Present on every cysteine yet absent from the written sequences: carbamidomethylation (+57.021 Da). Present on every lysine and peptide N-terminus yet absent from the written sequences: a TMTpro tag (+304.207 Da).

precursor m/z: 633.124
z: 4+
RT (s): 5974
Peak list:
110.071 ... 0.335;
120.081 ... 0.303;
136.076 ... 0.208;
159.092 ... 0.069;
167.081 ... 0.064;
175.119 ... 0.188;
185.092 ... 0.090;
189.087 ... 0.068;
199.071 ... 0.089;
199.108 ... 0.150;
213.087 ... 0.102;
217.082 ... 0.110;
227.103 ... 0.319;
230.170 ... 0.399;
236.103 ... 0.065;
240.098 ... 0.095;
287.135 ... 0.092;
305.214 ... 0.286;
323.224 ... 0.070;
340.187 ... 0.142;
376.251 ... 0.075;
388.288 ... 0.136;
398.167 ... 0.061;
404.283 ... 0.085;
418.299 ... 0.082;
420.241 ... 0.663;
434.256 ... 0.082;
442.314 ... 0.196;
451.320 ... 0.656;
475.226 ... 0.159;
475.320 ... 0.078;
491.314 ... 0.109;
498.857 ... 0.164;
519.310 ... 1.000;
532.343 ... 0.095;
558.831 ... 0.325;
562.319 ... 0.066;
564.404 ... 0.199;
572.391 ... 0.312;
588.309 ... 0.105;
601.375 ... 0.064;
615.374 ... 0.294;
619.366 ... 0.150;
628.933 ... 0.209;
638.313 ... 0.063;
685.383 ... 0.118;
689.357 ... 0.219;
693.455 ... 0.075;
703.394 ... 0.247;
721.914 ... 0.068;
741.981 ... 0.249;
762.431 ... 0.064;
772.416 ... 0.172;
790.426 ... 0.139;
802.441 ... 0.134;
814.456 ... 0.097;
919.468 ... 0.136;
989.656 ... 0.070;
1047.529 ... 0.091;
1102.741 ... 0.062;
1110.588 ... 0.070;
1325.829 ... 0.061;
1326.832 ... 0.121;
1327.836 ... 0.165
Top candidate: DVPSSEQPELFLKK
Estimated probability: 0.99
Not ruled out: none in contention
Monoisotopic mass: 2528.4672 Da | Share of listed intensity explained: 56% | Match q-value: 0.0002 | Neutral mass: 2528.467 Da | Order not shown by the fragments: P3-S4
Peak identities: 120.081 imm F; 167.081 int PS-H2O; 185.092 int PS; 189.087 int SE-CO; 199.071 int SE-H2O; 199.108 int PE-CO; 217.082 int SE; 227.103 int PE; 305.214 whole tag; 340.187 int PEL; 420.241 b1; 442.314 y2++; 451.320 y1; 491.314 a2; 498.857 y3++; 519.310 b2; 572.391 y4++; 628.933 y5++; 685.383 b4-H2O; 693.455 y6++; 703.394 b4; 741.981 y7++; 762.431 a5; 772.416 b5-H2O; 790.426 b5; 919.468 b6; 1047.529 b7

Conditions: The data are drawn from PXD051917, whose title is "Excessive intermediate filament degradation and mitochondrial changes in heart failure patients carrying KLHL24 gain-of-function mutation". The sample derives from Homo sapiens. Enzyme: trypsin. These are HCD spectra acquired on Orbitrap Exploris 480.